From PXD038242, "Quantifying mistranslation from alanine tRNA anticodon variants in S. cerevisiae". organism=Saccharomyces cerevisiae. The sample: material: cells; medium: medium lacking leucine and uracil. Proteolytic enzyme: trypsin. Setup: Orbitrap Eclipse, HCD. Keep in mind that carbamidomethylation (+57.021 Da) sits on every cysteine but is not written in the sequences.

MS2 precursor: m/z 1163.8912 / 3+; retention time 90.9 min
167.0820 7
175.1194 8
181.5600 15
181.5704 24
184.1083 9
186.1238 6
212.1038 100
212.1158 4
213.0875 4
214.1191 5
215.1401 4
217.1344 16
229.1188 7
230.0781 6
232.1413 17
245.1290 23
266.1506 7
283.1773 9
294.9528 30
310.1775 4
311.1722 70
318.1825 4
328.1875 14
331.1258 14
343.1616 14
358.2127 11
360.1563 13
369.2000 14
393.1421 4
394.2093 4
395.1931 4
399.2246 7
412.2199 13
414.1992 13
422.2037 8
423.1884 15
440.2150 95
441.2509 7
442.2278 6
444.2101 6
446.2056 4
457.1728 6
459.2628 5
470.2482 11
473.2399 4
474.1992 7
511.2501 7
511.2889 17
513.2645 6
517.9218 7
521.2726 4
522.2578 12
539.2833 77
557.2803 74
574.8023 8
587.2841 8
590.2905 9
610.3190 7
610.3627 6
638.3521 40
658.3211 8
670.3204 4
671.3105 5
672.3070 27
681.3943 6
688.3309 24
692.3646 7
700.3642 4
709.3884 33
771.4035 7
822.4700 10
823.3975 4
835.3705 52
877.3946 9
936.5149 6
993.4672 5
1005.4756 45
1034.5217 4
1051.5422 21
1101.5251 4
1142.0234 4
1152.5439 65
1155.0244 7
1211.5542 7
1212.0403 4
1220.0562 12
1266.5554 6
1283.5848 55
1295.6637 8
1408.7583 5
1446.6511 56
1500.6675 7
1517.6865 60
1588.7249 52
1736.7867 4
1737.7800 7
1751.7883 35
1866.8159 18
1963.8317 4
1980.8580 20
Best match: PNVEVVALNDPFITNDYAAYMFK[Acetyl]YDSTHGR
Estimated confidence: high
Other possibilities: none
Monoisotopic mass: 3488.6347 Da
Precursor mass error: +4.9 ppm
Share of listed intensity explained: 85%
Bond coverage: 27 of 29
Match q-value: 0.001
Precursor neutral mass: 3488.652 Da
Order not shown by the fragments: P1-N2, P11-F12
Assignments: 212.1038 [b2]; 440.2150 [b4]; 539.2833 [b5]; 557.2803 [y5]; 311.1722 [b3]; 1152.5439 [y9]; 1517.6865 [y12]; 1446.6511 [y11]; 1283.5848 [y10]; 835.3705 [y7]; 1588.7249 [y13]; 1005.4756 [y8]; 638.3521 [b6]; 1751.7883 [y14]; 709.3884 [b7]; 672.3070 [y6]; 688.3309 [internal PFITND]; 245.1290 [internal PF]; 1051.5422 [b10]; 1980.8580 [y16]; 1866.8159 [y15]; 232.1413 [y2]; 511.2889 [a5]; 217.1344 [internal PF-CO]; 423.1884 [b4-NH3]; 343.1616 [internal NVE]; 369.2000 [y3]; 328.1875 [internal VEV]; 331.1258 [internal TND]; 360.1563 [internal DPF]; 412.2199 [a4]; 414.1992 [internal ALND]; 522.2578 [b5-NH3]; 1220.0562 [y20²⁺]; 358.2127 [internal PFI]; 470.2482 [y4]; 822.4700 [b8]; 283.1773 [a3]; 184.1083 [a2]; 422.2037 [b4-H2O]; 175.1194 [y1]; 1295.6637 [b12]; 229.1188 [internal VE]; 474.1992 [internal NDPF]; 399.2246 [internal EVVA]; 1500.6675 [y12-NH3]; 692.3646 [b7-NH3]; 1211.5542 [y20-NH3²⁺]; 442.2278 [internal NVEV]; 444.2101 [internal ITND]; 230.0781 [internal ND]; 1266.5554 [y10-NH3]; 936.5149 [b9]; 186.1238 [internal NV-CO]; 681.3943 [a7]; 1408.7583 [b13]; 214.1191 [internal NV]; 459.2628 [internal PFIT]; 521.2726 [b5-H2O]; 473.2399 [internal DPFI]; 1034.5217 [b10-NH3]; 1963.8317 [y16-NH3]; 215.1401 [internal IT]; 213.0875 [internal DP]; 393.1421 [internal NDY]; 310.1775 [internal VEV-H2O]; 318.1825 [internal FK[Acetyl]]